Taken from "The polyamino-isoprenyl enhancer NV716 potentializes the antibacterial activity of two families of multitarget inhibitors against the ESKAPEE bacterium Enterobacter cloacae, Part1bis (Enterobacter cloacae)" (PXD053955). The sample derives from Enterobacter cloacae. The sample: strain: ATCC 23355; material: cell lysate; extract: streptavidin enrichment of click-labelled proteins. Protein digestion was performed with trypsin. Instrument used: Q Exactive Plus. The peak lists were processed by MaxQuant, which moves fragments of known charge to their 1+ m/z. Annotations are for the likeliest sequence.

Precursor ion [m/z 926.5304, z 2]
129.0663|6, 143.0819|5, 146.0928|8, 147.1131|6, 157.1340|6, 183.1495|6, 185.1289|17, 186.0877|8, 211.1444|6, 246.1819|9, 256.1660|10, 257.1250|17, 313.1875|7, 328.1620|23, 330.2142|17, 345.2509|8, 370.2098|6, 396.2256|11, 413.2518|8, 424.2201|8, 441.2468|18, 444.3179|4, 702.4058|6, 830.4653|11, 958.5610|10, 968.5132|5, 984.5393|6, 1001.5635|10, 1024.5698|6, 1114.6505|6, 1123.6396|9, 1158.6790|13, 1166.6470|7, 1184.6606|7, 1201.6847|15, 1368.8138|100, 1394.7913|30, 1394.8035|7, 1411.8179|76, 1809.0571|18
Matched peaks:
m/z 147.1131: y1 +K
m/z 246.1819: y2 +V
m/z 345.2509: y3 +V
m/z 444.3179: y4 +V
m/z 702.4058: y6 +EE
m/z 830.4653: y7 +Q
m/z 1001.5635: y8 +K(carb)
m/z 1114.6505: y9 +I
m/z 1201.6847: y10 +S
m/z 1411.8179: y12 +PL
m/z 185.1289: b2 +IA
m/z 256.1660: b3 +A
m/z 313.1875: b4 +G
m/z 441.2468: b5 +Q
m/z 984.5393: y8-NH3
m/z 1184.6606: y10-NH3
m/z 1394.7913: y12-NH3
m/z 424.2201: b5-NH3
m/z 157.1340: a2
m/z 413.2518: a5
m/z 129.0663: internal-AG
m/z 143.0819: internal-AA
m/z 183.1495: internal-PL-CO
m/z 186.0877: internal-GQ
m/z 211.1444: internal-PL
m/z 257.1250: internal-AGQ
m/z 328.1620: internal-AAGQ
m/z 396.2256: internal-GQPL
Proposed sequence: IAAGQPLSIK(carb)QEEVVVK
P(correct): 90%
Elemental formula: C82H142N22O26
Theoretical neutral mass: 1851.0466 Da
Bond coverage: 13 of 16
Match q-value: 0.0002
Observed mass: 1851.046 Da
Stretches of unproven order: I1-A2, P6-L7